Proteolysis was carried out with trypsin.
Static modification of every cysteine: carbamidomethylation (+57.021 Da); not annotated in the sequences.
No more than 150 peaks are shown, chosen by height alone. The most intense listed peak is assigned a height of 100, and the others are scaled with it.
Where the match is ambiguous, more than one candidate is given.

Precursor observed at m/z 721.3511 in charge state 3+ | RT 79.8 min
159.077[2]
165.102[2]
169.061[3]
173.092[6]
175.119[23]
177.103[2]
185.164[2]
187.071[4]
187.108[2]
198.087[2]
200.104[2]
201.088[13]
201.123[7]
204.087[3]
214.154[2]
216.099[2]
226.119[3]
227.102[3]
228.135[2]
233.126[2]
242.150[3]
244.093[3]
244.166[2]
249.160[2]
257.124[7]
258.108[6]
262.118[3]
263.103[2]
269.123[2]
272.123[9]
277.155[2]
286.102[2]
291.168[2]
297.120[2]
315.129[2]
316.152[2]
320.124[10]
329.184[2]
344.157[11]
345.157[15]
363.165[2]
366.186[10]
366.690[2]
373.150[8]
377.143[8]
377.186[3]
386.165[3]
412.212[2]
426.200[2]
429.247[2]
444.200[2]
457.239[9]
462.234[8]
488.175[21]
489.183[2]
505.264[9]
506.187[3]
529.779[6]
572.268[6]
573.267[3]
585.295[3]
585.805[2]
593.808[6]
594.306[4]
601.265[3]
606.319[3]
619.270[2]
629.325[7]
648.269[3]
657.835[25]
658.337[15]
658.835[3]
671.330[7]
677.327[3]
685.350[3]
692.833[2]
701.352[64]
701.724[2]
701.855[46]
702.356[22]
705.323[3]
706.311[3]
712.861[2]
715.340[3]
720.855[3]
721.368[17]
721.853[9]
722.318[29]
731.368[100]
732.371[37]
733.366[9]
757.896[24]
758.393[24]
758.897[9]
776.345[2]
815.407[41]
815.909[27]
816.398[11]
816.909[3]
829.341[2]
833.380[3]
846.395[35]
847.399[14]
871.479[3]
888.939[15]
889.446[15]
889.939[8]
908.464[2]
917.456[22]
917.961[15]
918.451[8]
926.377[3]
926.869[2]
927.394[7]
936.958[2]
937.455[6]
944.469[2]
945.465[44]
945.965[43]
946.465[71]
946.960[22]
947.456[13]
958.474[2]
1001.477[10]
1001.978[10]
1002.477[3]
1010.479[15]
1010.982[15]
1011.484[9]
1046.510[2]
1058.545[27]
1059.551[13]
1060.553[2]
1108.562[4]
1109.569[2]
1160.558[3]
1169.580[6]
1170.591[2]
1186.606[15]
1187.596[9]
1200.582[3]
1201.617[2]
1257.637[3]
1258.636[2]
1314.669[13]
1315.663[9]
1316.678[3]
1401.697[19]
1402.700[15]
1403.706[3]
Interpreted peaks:
y1+: 175.119
y4+: 505.264
y6+: 731.368
y6++: 366.186
y7+: 846.395
y8+: 945.465
y9+: 1058.545
y9++: 529.779
y10+: 1186.606
y10++: 593.808
y11+: 1257.637
y11++: 629.325
y12+: 1314.669
y12++: 657.835
y13+: 1401.697
y13++: 701.352
y14++: 757.896
y15++: 815.407
y16++: 888.939
y17++: 917.456
y19++: 1010.479
b3+: 272.123
b5+: 386.165
b7+: 648.269
b19++: 936.958
y10-NH3+: 1169.580
y10-NH3++: 585.295
y13-NH3++: 692.833
y17-H2O++: 908.464
y18-NH3++: 937.455
y19-H2O++: 1001.477
parent-H2O+++: 715.340
int. EG-CO: 159.077
int. EG-H2O: 169.061
int. AE-CO: 173.092
int. EG: 187.071
int. SGA-H2O: 198.087
int. AQ: 200.104
int. AE: 201.088
int. IS: 201.123
int. QI-CO: 214.154
int. SGA: 216.099
int. PE: 227.102
int. QI: 242.150
int. EGG: 244.093
int. GAQ: 257.124
int. AEG: 258.108
int. GGF: 262.118
int. FD: 263.103
int. AEGG: 315.129
int. DIS: 316.152
int. GFD: 320.124
int. ISGA: 329.184
int. SGAQ: 344.157
int. GGFD: 377.143
y6++ isotope: 366.690
y10++ isotope: 594.306
y12++ isotope: 658.337
y12++ 2nd isotope: 658.835
y13++ isotope: 701.855
y13++ 2nd isotope: 702.356
y6+ isotope: 732.371
y14++ isotope: 758.393
y14++ 2nd isotope: 758.897
y15++ isotope: 815.909
y7+ isotope: 847.399
y16++ isotope: 889.446
y17++ isotope: 917.961
y19-H2O++ isotope: 1001.978
y19-H2O++ 2nd isotope: 1002.477
y19++ isotope: 1010.982
y19++ 2nd isotope: 1011.484
y9+ isotope: 1059.551
y9+ 2nd isotope: 1060.553
y10-NH3+ isotope: 1170.591
y11+ isotope: 1258.636
y12+ isotope: 1315.663
y13+ isotope: 1402.700
y13+ 2nd isotope: 1403.706
Peptide: AAEGGFDISGAQIVDPEKSDR
Reliability: almost certain
Modifications: none; Precursor error: +1.3 ppm; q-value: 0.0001; Observed mass: 2161.031 Da; Order not shown by the fragments: P16-E17, K18-S19